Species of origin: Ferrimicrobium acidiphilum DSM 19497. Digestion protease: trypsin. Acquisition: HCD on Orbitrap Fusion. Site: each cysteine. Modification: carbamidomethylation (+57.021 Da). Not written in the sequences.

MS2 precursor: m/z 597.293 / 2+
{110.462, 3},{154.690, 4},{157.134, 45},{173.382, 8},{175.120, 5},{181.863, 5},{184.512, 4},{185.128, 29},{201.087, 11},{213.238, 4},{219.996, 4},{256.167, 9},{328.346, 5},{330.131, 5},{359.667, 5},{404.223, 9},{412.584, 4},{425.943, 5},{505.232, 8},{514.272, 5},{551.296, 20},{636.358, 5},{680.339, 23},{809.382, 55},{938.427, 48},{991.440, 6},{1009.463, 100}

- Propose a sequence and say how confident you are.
  ALAEEEFQTR
Posterior probability: 99%

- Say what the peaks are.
  175.120 -> y1; 404.223 -> y3; 551.296 -> y4; 680.339 -> y5; 809.382 -> y6; 938.427 -> y7; 1009.463 -> y8; 505.232 -> y8++; 185.128 -> b2; 256.167 -> b3; 991.440 -> y8-H2O; 157.134 -> a2; 201.087 -> internal AE; 330.131 -> internal AEE

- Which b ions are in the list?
  b2 and b3.

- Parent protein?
  6-aminohexanoate-cyclic-dimer hydrolase (nylA1, A0A0D8FVF4), residues 300 to 309.

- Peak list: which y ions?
  y1, y3, y4, y5, y6, y7 and y8.

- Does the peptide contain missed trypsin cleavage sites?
  No site was missed.